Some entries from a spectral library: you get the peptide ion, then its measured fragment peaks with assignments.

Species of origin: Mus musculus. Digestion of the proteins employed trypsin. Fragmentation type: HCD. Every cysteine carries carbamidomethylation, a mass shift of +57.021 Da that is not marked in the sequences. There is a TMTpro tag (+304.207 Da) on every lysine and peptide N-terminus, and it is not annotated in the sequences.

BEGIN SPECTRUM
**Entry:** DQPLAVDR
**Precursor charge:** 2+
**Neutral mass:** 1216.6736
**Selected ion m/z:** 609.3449
m/z	RA	assignment
157.11	2	y1-H2O
158.06	2
158.09	8	y1-NH3
175.12	98	y1
183.15	3	int(PL-CO)
187.11	2
211.14	2	int(PL)
226.12	5	int(QP)
230.17	6
233.18	4
273.12	12	y2-NH3
282.18	4	int(PLA)
290.15	4	y2
305.21	3	whole tag
323.18	7
365.73	3
372.19	6	y3-NH3
379.72	6
389.21	2	y3
415.24	6
420.24	48	b1
443.23	3	y4-NH3
460.25	4	y4
496.28	3	int(PLAVD)
520.31	3	a2
548.30	35	b2
573.34	3	y5
588.33	3
600.34	10	precursor-H2O++
600.83	4	precursor-NH3++
653.36	3	y6-NH3
670.39	21	y6
680.42	2
730.44	4	a4
758.44	15	b4
780.44	11	y7-H2O
781.42	22	y7-NH3
798.45	100	y7
829.47	25	b5
882.44	3
886.44	2
896.44	2
913.47	6
928.54	11	b6
984.51	2
985.51	6
988.52	9
1038.52	4
1039.52	11
1042.53	4
1043.57	49	b7
1044.53	4
1045.54	5
1055.55	50
1056.54	92
1057.54	98
1059.55	34
1060.55	54
1062.56	52
1083.54	4
1084.54	4
1085.54	6
1086.54	6
1088.55	5
END SPECTRUM
Confidence: 99%

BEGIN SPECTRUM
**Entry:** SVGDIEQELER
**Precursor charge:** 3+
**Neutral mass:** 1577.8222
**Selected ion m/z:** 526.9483
m/z	RA	assignment
136.08	3
140.07	3
156.07	1
168.07	10
173.06	2
175.12	9	y1
201.12	1
207.11	2
215.14	1
224.13	100
230.17	1
233.18	1
240.10	3
243.13	1
252.12	43
279.17	3
281.18	1
304.16	4	y2
305.21	2	whole tag
307.17	2
321.21	4
328.67	2	y5-H2O++
367.15	12
388.29	1
392.25	4	b1
403.23	1
410.19	1
417.25	6	y3
438.19	4
451.32	31
491.31	5	b2
518.25	2
546.29	7	y4
548.34	4	b3
614.38	16
615.39	18
647.30	3
656.34	2	y5-H2O
657.32	4	y5-NH3
662.36	2
663.36	46	b4
674.35	16	y5
685.42	7
686.42	11
768.35	3
776.45	11	b5
783.44	3
785.38	5	y6-H2O
786.37	1
800.45	33
801.40	1
801.45	81
803.39	17	y6
905.49	4	b6
916.48	1	y7
END SPECTRUM
Confidence: 99%

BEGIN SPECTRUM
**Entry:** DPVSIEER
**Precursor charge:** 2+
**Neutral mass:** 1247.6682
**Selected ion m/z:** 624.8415
m/z	RA	assignment
158.09	2	y1-NH3
169.13	1
175.12	18	y1
202.12	1
226.12	1
230.17	2
233.18	1
244.09	2
266.15	2	int(PVS-H2O)
269.12	2
284.16	2	int(PVS)
287.14	3	y2-NH3
304.16	24	y2
315.13	1
321.21	1
343.20	1
352.20	1
398.17	2
416.18	1	y3-NH3
420.24	40	b1
451.32	5
517.29	1	b2
546.29	1	y4
564.40	1
566.35	1
588.37	1	a3
615.84	4	precursor-H2O++
616.36	5	b3
617.31	1
633.32	1	y5
661.46	2
679.43	1
685.38	4	b4-H2O
703.39	6	b4
718.48	3
788.48	1	a5
798.47	2	b5-H2O
811.43	3	y7-H2O
812.42	2	y7-NH3
816.48	4	b5
829.44	100	y7
890.43	1
945.52	14	b6
1005.59	2
1016.50	2
1019.51	2
1070.51	2
1074.56	6	b7
1076.53	1
1086.54	6
1087.54	20
1088.54	26
1090.55	6
1091.55	11
1092.55	12
1093.56	18
1117.54	2
1122.55	1
END SPECTRUM
Confidence: 99%